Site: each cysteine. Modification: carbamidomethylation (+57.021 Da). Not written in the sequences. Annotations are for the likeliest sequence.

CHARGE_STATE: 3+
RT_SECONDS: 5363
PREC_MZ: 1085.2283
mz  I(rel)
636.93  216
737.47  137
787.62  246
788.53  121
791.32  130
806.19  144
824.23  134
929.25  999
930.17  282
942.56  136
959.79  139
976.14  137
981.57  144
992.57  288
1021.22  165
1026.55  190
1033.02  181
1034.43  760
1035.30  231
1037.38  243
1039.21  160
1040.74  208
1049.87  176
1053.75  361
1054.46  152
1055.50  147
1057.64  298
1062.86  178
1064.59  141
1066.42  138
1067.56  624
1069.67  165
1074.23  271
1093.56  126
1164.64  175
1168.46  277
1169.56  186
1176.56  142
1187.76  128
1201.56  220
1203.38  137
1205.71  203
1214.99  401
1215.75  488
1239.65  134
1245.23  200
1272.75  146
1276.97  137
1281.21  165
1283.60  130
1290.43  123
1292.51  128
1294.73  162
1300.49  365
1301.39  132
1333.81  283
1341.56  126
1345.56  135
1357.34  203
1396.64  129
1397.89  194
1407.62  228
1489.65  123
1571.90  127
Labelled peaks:
| m/z | ion |
|---|---|
| 1272.75 | y12 |
| 787.62 | y15++ |
| 929.25 | y18++ |
| 1034.43 | y20++ |
| 1164.64 | y22++ |
| 1214.99 | y23++ |
| 1300.49 | y25++ |
| 1407.62 | y27++ |
| 824.23 | b7 |
| 1283.60 | b11 |
| 1396.64 | b12 |
| 1245.23 | b23++ |
| 1168.46 | b10-H2O |
| 1169.56 | b10-H2O isotope |
Top candidate: EM[Oxidation]YTLGITNFPIPGEPGFPLNAIYAKPASK with an M+1 precursor
P(correct): 90%
Runners-up: none found
Modifications: oxidation on M2
Elemental formula: C152H230N34O43S
Calculated monoisotopic mass: 3251.6577 Da
Share of listed intensity explained: 32%
Bond coverage: 10 of 29
Protein's organism: Mus musculus
Observed mass: 3252.663 Da (M+1 peak)
Residues the ladder does not order: E1-Y3, T4-L5, G6-I7, N9-F10, P13-E15, P16-F18, P19-I23, Y24-K30

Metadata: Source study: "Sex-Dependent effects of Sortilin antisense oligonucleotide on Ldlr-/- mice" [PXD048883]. Sample origin: Mus musculus. Sample conditions: material: aortic arch; genotype: Ldlr knockout; medium: high-fat diet; time: 15 weeks of treatment; treatment: control antisense oligonucleotide (ASO-CT). Proteins were proteolysed with trypsin. Recorded with CID fragmentation (instrument: Orbitrap Fusion Lumos). The fragment scans are low resolution (about ±0.5 m/z).